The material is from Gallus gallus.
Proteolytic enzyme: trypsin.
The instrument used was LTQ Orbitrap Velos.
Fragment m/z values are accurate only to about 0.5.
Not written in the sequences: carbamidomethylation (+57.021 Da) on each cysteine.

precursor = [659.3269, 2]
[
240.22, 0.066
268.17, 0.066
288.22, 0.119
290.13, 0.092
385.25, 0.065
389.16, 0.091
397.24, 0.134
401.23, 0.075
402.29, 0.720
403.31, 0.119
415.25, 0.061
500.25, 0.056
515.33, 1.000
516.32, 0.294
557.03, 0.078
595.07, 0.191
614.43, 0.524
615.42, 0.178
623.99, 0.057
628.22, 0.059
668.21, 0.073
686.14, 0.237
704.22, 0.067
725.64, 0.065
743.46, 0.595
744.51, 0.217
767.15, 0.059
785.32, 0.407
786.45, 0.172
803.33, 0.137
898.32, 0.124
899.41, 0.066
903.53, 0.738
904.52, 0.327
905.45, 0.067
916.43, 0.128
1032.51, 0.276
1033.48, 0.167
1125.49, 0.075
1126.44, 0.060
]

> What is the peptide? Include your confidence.
1) EGVECEVINLR	confident

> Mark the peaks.
288.22	y2
402.29	y3
515.33	y4
614.43	y5
743.46	y6
903.53	y7
1032.51	y8
595.07	y10^2
415.25	b4
704.22	b6
803.33	b7
916.43	b8
385.25	y3-NH3
268.17	b3-H2O
397.24	b4-H2O
686.14	b6-H2O
785.32	b7-H2O
898.32	b8-H2O
1125.49	b10-H2O
403.31	y3+i
516.32	y4+i
615.42	y5+i
744.51	y6+i
786.45	b7-H2O+i
904.52	y7+i
1033.48	y8+i

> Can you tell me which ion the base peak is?
The m/z 515.33 peak is y4, meaning the last 4 residues (INLR), charge 1+.

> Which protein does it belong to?
Pyruvate dehydrogenase E1 component subunit beta (PDHB, A0A1D5P1U2), residues 259 to 269.